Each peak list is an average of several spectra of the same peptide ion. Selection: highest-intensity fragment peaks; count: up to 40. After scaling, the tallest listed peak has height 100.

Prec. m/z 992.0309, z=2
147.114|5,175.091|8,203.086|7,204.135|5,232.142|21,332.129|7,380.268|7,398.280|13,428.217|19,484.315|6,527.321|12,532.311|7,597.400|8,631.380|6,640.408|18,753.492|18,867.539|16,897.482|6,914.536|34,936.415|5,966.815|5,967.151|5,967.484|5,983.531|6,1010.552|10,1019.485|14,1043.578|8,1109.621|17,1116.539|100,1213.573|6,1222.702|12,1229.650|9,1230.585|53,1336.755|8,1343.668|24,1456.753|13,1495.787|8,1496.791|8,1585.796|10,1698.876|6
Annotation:
232.142: y2
380.268: b4-H2O
398.280: b4
484.315: internal KLEL
527.321: b5
640.408: b6
753.492: b7
867.539: b8
983.531: prec-NH3^2+
1019.485: y9
1116.539: y10
1230.585: y11
1343.668: y12
1456.753: y13
1585.796: y14
1698.876: y15
Suggested sequence: GVKLELINPPEEAFVDGR (90%)
Mods: none; Calculated monoisotopic mass: 1982.0473 Da; Bonds covered: 8 of 17; Protein match: Pyrimidine/purine nucleotide 5'-monophosphate nucleosidase (ppnN, P0ADR8); Species: Escherichia coli

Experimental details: Species sampled: Escherichia coli. Fragmentation | HCD.